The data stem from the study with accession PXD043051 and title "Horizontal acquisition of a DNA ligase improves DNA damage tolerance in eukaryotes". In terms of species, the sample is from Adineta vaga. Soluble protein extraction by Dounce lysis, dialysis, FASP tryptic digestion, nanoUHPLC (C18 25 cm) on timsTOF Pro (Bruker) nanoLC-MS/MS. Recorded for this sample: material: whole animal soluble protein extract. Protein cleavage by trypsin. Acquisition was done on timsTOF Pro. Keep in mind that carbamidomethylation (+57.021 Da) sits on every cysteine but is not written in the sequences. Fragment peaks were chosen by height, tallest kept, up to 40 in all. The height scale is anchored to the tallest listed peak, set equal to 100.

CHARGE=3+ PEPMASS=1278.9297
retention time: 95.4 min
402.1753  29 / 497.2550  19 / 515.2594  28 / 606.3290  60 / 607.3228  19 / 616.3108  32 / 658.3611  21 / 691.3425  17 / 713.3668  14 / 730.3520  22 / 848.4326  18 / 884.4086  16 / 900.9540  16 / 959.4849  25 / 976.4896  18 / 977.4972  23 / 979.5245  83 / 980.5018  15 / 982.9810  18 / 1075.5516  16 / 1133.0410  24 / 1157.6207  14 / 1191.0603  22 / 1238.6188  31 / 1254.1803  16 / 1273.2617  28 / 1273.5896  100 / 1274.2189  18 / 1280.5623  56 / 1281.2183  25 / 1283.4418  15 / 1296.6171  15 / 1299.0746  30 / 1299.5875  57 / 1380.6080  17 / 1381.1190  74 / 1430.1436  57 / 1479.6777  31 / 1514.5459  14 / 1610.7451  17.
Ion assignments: y(5) = 606.3290, y(8) +PYL = 979.5245, y(15)(2+) = 900.9540, y(18)(2+) +WDY = 1133.0410, y(21)(2+) +GCD = 1299.0746, y(22)(2+) +Y = 1380.6080, y(23)(2+) +V = 1430.1436, y(24)(2+) +V = 1479.6777, b(3) +WNT = 402.1753, b(4) +I = 515.2594, b(5) +T = 616.3108, b(6) +N = 730.3520, b(8) +FV = 976.4896, b(9) +V = 1075.5516, b(10) +Y = 1238.6188, b(4)-H2O = 497.2550, precursor-NH3(3+) = 1273.2617, precursor-NH3(3+) M+1 = 1273.5896, y(21)(2+) M+1 = 1299.5875
Ranking: {"WNTITNFVVYGCDWDYCNHPSLIPYLPNTFK": "fairly confident"}
Modified residues: only the fixed ones | Molecular formula: C179H248N42O49S2 | Calculated monoisotopic mass: 3833.7647 Da | Precursor mass error: +0.7 ppm | Explained intensity: 60% | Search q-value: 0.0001 | Residues whose order the peaks leave open: W1-T3, G11-D13, W14-Y16, C17-I23, P24-L26, P27-K31